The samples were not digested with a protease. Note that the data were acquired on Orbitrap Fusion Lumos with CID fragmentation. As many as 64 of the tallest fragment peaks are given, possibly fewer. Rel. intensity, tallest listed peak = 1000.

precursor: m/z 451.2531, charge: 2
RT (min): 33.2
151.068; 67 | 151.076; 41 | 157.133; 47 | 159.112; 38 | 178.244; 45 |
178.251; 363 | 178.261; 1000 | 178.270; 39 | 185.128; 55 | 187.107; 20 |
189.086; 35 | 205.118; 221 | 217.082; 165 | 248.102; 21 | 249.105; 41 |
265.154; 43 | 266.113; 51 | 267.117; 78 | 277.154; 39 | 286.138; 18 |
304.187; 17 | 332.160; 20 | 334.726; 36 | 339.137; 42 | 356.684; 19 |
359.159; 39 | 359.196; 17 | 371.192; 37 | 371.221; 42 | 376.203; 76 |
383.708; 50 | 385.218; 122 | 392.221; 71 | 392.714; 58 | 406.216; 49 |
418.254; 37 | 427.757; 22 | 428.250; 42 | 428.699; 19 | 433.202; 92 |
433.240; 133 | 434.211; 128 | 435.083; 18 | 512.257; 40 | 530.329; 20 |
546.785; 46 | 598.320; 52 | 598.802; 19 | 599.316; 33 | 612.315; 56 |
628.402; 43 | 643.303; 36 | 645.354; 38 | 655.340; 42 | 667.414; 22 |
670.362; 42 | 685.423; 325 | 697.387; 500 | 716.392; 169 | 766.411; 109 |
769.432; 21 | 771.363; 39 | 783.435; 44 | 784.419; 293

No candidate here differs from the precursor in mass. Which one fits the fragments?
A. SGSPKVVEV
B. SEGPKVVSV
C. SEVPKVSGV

Choice B (SEGPKVVSV). The number of matched b and y ions is 2 for A, 9 for B and 4 for C.

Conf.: 0.99
Peaks accounted for:
  205.12 y2
  304.19 y3
  628.40 y6
  685.42 y7
  217.08 b2
  598.32 b6
  697.39 b7
  784.42 b8
  392.71 b8++
  187.11 y2-H2O
  667.41 y7-H2O
  766.41 b8-H2O
  383.71 b8-H2O++
  189.09 a2
Looks chimeric with: ALADGVQKV [z=2] - b2 185.13, b4 371.19, y5 530.33, y6 645.35, b7 655.34, y7 716.39, b8 783.44